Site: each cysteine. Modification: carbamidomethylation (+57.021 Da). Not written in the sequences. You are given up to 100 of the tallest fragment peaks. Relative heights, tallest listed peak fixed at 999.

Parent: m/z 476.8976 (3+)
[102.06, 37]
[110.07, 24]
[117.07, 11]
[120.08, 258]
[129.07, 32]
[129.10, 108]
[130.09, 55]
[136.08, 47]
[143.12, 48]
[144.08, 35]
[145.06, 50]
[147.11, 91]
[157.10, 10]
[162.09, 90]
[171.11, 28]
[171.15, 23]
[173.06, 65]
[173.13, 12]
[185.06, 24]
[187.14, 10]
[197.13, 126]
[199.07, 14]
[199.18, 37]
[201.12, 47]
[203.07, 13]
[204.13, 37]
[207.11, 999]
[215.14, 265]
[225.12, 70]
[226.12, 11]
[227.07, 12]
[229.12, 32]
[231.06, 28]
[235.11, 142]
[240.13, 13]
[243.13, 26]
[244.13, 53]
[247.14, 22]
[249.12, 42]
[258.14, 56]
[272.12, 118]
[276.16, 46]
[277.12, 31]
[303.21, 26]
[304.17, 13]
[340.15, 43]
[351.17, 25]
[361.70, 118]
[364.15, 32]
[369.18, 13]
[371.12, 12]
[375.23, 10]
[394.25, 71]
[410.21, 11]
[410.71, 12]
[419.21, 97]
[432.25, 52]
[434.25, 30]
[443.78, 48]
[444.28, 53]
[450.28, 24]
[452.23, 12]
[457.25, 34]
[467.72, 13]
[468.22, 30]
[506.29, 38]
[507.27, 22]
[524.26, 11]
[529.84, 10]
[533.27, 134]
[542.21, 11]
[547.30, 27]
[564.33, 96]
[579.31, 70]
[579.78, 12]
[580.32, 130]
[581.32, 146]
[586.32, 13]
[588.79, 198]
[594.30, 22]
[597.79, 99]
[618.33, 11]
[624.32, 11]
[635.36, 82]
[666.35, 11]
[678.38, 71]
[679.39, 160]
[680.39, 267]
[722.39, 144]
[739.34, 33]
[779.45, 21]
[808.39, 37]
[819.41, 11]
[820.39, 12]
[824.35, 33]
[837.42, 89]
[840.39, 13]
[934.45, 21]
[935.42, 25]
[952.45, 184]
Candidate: SFEIDDSANFRK 99%
Mods: none; Chemical formula: C62H93N17O22; Precursor error: +2.0 ppm; Intensity explained: 58%; Bond coverage: 9 of 11; Protein: ER membrane protein complex subunit 10 (EMC10, Q5UCC4); Organism: Homo sapiens; Observed mass: 1427.671 Da
Ions assigned:
- imm(E), 102.06
- imm(F), 120.08
- y1-H2O, 129.10
- y1-NH3, 130.09
- y1, 147.11
- internal DS-H2O, 185.06
- internal ID-CO, 201.12
- internal DS, 203.07
- a2, 207.11
- internal EI-CO, 215.14
- internal EI-H2O, 225.12
- internal ID, 229.12
- internal DD, 231.06
- b2, 235.11
- internal EI, 243.13
- internal FE-CO, 249.12
- internal FE, 277.12
- y6++, 361.70
- b3, 364.15
- y7-H2O++, 410.21
- y7++, 419.21
- y3, 450.28
- y8-H2O++, 467.72
- y9-H2O++, 524.26
- y9++, 533.27
- y4-NH3, 547.30
- y4, 564.33
- y10-H2O++, 588.79
- y10++, 597.79
- y5-NH3, 618.33
- y5, 635.36
- y6, 722.39
- y7-H2O, 819.41
- y7-NH3, 820.39
- y7, 837.42
- y8-H2O, 934.45
- y8-NH3, 935.42
- y8, 952.45

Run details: Source organism: Homo sapiens. The sample: material: colorectal tissue, microdissected cells (FFPE); clinical group: cancer. MS/MS fragmentation: HCD.